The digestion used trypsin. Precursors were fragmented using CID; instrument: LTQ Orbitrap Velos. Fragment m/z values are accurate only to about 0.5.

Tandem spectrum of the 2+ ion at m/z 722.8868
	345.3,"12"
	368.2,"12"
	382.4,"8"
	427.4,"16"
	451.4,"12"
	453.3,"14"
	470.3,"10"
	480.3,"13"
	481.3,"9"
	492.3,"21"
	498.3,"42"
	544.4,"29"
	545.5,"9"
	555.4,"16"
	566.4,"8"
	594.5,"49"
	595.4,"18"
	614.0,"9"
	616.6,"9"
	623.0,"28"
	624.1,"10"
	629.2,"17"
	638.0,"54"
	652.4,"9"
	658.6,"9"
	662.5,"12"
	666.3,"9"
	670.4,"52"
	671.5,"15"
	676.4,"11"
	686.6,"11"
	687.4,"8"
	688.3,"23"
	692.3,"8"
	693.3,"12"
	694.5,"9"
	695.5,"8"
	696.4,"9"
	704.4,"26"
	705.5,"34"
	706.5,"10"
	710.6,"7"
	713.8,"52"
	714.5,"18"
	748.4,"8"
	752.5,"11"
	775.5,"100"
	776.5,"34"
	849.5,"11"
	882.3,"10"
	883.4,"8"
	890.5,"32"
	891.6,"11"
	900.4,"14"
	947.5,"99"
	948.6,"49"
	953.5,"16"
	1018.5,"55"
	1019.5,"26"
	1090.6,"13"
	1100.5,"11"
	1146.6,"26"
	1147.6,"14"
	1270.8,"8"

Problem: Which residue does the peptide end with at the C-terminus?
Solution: The residue is arginine (R).

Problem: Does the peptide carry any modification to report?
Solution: Yes, record oxidation on P9.

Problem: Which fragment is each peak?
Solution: y3 +GLR = 345.3 | y4 +F = 492.3 | y6 +GL = 662.5 | y7 +P[Oxidation] = 775.5 | y8 +D = 890.5 | y9 +G = 947.5 | y10 +A = 1018.5 | y12 +GA = 1146.6 | y13^2+ +Q = 638.0 | b5 = 427.4 | b6 +A = 498.3 | b7 +G = 555.4 | b8 +D = 670.4 | b11 +P[Oxidation]GL = 953.5 | b12 +F = 1100.5 | b6-H2O = 480.3 | b8-H2O = 652.4 | a6 = 470.3 | prec-H2O^2+ = 713.8 | b8 isotope = 671.5 | y7 isotope = 776.5 | y8 isotope = 891.6 | y9 isotope = 948.6 | y10 isotope = 1019.5 | y12 isotope = 1147.6

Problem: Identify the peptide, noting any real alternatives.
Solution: GIQGAAGDP[Oxidation]GLFGLR (probable, 90%)

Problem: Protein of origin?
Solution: Collagen type IV alpha 4 chain (Col4a4, A0A8I6A9Z5), residues 318 to 332.

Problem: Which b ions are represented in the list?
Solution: b5, b6, b7, b8, b11 and b12.

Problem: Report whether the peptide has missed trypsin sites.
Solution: None.

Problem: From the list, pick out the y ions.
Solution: y3, y4, y6, y7, y8, y9, y10, y12 and y13.